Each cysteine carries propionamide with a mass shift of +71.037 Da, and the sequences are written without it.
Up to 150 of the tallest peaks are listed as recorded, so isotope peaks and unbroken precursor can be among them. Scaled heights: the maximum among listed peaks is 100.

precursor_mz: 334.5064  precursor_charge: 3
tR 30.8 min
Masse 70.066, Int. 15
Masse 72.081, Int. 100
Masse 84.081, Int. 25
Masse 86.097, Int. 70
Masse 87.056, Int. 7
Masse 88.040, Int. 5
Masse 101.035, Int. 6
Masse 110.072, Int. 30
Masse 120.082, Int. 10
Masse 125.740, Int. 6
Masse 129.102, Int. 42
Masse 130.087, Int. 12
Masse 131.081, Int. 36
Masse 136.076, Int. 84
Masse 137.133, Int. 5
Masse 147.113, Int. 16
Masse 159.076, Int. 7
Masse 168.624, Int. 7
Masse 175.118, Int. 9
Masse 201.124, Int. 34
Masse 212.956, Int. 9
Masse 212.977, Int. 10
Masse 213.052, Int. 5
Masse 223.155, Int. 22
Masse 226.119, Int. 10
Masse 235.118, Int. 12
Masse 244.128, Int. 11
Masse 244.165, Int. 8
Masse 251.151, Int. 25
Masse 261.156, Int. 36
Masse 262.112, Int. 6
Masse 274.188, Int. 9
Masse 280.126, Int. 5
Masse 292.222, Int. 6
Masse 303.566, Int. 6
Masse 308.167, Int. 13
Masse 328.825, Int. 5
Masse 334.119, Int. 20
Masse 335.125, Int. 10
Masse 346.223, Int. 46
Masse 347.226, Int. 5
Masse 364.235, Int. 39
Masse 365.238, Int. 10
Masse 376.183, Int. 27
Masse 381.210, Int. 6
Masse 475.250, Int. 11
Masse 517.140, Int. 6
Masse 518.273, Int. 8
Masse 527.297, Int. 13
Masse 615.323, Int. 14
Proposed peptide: SADLPHSFK
Confidence: confident
Runners-up: nothing close
Modified residues: none | Chemical formula: C45H68N12O14 | Theoretical neutral mass: 1000.4978 Da | Species: Bos taurus | Neutral mass: 1000.497 Da | Order not shown by the fragments: S1-A2, D3-L4, S7-F8
Matched peaks: immonium P = 70.066 | immonium K-NH3 = 84.081 | immonium L/I = 86.097 | immonium D = 88.040 | immonium H = 110.072 | immonium F = 120.082 | y1-H2O = 129.102 | y1-NH3 = 130.087 | a2 = 131.081 | y1 = 147.113 | b2 = 159.076 | y5 2+ = 308.167 | p-NH3 3+ = 328.825 | y3 = 381.210 | y4 = 518.273 | y5 = 615.323
Likely co-fragmented peptide: HIIYVDNK/3 at m/z 334.52, with b2 = 251.151 | y2 = 261.156 | b3 = 364.235 | y3 = 376.183 | y4 = 475.250 | b4 = 527.297

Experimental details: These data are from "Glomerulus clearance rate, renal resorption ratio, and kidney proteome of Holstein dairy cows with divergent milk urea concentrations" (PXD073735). Sample species: Bos taurus. Recorded for this sample: strain: German Holstein; material: kidney cortex and medulla; medium: total mixed ration, 15% crude protein. Digestion protease: trypsin. The spectra were recorded on Q Exactive HF.